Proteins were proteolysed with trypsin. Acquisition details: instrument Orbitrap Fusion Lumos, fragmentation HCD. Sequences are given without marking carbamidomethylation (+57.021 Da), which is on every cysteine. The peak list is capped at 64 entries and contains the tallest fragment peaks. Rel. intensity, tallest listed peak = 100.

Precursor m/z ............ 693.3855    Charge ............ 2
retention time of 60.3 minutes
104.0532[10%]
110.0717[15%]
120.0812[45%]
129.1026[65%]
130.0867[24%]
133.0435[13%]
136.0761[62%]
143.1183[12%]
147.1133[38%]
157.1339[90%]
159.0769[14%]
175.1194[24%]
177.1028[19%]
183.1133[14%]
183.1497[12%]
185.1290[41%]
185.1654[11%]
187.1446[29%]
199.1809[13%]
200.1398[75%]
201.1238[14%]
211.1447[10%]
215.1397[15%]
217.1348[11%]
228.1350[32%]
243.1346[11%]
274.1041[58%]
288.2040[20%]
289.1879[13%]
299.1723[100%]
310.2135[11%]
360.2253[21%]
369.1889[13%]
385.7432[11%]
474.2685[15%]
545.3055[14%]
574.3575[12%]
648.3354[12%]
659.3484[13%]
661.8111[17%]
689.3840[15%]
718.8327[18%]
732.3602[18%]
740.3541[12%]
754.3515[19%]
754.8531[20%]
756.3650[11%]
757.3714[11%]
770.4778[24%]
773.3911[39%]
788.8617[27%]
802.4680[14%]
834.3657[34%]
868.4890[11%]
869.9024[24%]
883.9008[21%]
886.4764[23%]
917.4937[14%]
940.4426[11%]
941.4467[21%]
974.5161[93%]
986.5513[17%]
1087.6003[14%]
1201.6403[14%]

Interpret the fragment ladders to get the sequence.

Taking the precursor at m/z 693.3855 with its charge of 2+, we get a neutral mass of 1384.756 Da.

y ladder from the C-terminus, baseline water + proton = 19.018:
y1 147.1133: +128.0955 = K
y3 289.1879: +142.0746 = perhaps A + A
y4 360.2253: +71.0374 = A
y6 574.3575: +214.1322 = a gap that may be L/I + T (this step gives no order)
y7 689.3840: +115.0265 = D
y8 802.4680: +113.0840 = L/I
y9 917.4937: +115.0257 = D
y10 974.5161: +57.0224 = G
y11 1087.6003: +113.0842 = L/I
y12 1201.6403: +114.0400 = N
From the last y ion up to MH+: 184.12 = a gap that may be A + L/I (this step gives no order)

b ladder, read from the N-terminal end, beginning with a proton (1.007):
b2 185.1290: +184.1217 = a gap that may be A + L/I (this step gives no order)
b3 299.1723: +114.0433 = N

Combined: [184.1217 Da]NLGDLD[214.1322 Da]A[142.0746 Da]K. These steps give only the mass of each gap. L stands for leucine or isoleucine, which have the same mass.

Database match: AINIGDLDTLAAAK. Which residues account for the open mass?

184.1217 Da is AI, whose residues add up to 184.121.
214.1322 Da is TL, whose residues add up to 214.132.
142.0746 Da is AA, whose residues add up to 142.074.
Total: 1384.756 Da calculated, 1384.756 Da from the precursor.

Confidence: 0.99
Assigned peaks: 129.10 -> y1-18 | 130.09 -> y1-17 | 147.11 -> y1 | 157.13 -> a2 | 185.13 -> b2 | 200.14 -> y2-18 | 201.12 -> y2-17 | 289.19 -> y3 | 299.17 -> b3 | 360.23 -> y4 | 574.36 -> y6 | 689.38 -> y7 | 802.47 -> y8 | 917.49 -> y9 | 974.52 -> y10 | 1087.60 -> y11 | 1201.64 -> y12